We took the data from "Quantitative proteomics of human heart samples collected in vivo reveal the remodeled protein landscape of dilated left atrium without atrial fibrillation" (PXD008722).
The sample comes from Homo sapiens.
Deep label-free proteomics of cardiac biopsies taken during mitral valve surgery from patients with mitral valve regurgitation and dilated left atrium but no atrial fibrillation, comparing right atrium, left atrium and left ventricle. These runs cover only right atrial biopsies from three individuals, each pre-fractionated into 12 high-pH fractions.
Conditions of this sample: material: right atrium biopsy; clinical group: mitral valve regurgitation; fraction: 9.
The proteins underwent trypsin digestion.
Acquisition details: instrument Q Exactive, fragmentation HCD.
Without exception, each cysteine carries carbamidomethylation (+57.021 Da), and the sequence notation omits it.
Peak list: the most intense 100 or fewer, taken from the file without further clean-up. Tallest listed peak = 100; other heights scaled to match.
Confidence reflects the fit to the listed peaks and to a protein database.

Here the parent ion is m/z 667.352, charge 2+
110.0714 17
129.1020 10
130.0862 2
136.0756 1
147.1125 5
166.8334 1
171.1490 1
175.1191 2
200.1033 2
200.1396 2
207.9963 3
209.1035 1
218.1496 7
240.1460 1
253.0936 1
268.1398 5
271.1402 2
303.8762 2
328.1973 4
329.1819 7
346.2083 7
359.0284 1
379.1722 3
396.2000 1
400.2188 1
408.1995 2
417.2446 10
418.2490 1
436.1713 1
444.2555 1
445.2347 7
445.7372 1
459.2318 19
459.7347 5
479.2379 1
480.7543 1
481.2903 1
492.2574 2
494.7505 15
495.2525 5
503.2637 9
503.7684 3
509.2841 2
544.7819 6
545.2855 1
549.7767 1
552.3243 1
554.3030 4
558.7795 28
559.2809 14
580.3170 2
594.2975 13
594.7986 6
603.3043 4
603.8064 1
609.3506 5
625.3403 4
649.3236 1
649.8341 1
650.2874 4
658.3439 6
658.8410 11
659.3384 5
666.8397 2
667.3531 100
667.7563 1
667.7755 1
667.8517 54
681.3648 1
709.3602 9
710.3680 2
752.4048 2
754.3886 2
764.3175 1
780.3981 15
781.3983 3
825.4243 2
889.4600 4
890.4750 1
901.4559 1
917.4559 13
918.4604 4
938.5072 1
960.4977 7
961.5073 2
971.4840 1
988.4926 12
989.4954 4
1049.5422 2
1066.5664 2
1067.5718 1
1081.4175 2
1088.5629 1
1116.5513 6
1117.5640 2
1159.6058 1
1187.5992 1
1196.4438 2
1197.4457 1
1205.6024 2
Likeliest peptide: [Gln->pyro-Glu]-QRQLAEAHAQAK 99%
Calculated monoisotopic mass: 1332.6898 Da; Share of listed intensity explained: 87%; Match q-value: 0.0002; Source protein: Plectin (PLEC, Q15149); Residues: 1509-1520; Precursor neutral mass: 1332.689 Da
Assignments:
mz,ion
110.0714,immonium H
129.1020,y1-18
130.0862,y1-17
147.1125,y1
200.1033,AQ internal
200.1396,y2-18
209.1035,AH internal
218.1496,y2
240.1460,a2
268.1398,b2
271.1402,AQA internal
328.1973,y3-18
329.1819,y3-17
346.2083,y3
379.1722,b3-17
396.2000,b3
400.2188,y4-17
408.1995,AHAQ internal
417.2446,y4
418.2490,y4 isotope
459.2318,b8^2
459.7347,b8^2 isotope
481.2903,a4
492.2574,b4-17
494.7505,b9^2
495.2525,b9^2 isotope
509.2841,b4
549.7767,b10-18^2
552.3243,a5
554.3030,y5
558.7795,b10^2
559.2809,b10^2 isotope
580.3170,b5
594.2975,b11^2
594.7986,b11^2 isotope
625.3403,y6
658.3439,p-18^2
658.8410,p-17^2
659.3384,p-17^2 isotope
667.3531,p^2
667.8517,p^2 isotope
681.3648,a6
709.3602,b6
710.3680,b6 isotope
752.4048,a7
754.3886,y7
780.3981,b7
781.3983,b7 isotope
825.4243,y8
889.4600,a8
917.4559,b8
918.4604,b8 isotope
938.5072,y9
960.4977,a9
961.5073,a9 isotope
988.4926,b9
989.4954,b9 isotope
1049.5422,y10-17
1066.5664,y10
1067.5718,y10 isotope
1088.5629,a10
1116.5513,b10
1117.5640,b10 isotope
1187.5992,b11